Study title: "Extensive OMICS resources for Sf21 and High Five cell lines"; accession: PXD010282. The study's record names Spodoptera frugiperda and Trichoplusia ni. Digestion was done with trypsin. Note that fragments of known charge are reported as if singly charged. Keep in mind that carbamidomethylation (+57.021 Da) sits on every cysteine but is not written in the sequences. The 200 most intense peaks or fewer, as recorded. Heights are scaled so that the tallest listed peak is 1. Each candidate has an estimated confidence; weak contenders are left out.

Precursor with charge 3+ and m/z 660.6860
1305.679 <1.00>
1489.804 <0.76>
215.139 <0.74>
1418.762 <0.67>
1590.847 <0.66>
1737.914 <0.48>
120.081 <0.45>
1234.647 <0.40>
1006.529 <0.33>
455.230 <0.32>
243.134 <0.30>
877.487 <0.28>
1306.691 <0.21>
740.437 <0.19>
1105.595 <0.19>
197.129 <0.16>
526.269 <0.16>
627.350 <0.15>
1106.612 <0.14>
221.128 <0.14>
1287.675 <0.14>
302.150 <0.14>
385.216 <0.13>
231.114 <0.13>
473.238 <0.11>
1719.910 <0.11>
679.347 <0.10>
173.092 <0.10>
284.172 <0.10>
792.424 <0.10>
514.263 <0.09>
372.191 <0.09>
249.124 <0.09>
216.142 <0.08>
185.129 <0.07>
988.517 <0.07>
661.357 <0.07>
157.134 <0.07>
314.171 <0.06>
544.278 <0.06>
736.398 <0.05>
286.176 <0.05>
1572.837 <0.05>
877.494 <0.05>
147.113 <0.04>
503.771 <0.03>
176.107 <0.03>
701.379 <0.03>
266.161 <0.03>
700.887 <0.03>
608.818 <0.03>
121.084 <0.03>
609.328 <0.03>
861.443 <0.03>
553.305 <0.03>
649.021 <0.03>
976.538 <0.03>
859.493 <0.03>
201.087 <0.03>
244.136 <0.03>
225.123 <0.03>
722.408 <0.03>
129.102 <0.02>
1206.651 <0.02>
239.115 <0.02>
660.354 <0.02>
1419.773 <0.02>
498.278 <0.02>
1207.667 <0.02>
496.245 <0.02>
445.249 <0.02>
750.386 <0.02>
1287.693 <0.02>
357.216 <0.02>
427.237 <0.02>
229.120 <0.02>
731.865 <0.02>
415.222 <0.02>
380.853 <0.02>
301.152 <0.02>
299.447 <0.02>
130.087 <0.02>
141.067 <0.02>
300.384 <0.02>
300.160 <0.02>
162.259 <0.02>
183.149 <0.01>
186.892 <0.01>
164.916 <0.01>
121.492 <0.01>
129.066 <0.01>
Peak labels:
147.11,y1
284.17,y2
385.22,y3
514.26,y4
627.35,y5
740.44,y6
877.49,y7
1006.53,y8
503.77,y8(2+)
1105.60,y9
553.31,y9(2+)
1234.65,y10
1305.68,y11
1418.76,y12
1489.80,y13
1590.85,y14
1737.91,y15
243.13,b2
129.10,y1-H2O
130.09,y1-NH3
266.16,y2-H2O
496.25,y4-H2O
249.12,y4-NH3(2+)
609.33,y5-H2O
859.49,y7-H2O
988.52,y8-H2O
608.82,y10-H2O(2+)
1287.68,y11-H2O
700.89,y12-H2O(2+)
701.38,y12-NH3(2+)
736.40,y13-H2O(2+)
1572.84,y14-H2O
1719.91,y15-H2O
225.12,b2-H2O
372.19,b3-H2O
473.24,b4-H2O
544.28,b5-H2O
215.14,a2
157.13,int AI-CO
173.09,int TA
185.13,int AI
201.09,int AE
229.12,int EV
239.12,int TH
286.18,int TAI
314.17,int IAE
357.22,int TAIA
120.08,imm. F
121.08,imm. F iso1
216.14,a2 iso1
244.14,b2 iso1
1306.69,y11 iso1
1419.77,y12 iso1
Top hit: ELFTAIAEVEHLLETHK (very strong, 99%)
Mods: none
Formula: C90H142N22O28
Precursor mass error: -0.1 ppm
Matched intensity: 81%
Cleavages seen: 15 of 16
Neutral mass: 1979.036 Da
Residues the ladder does not order: E1-L2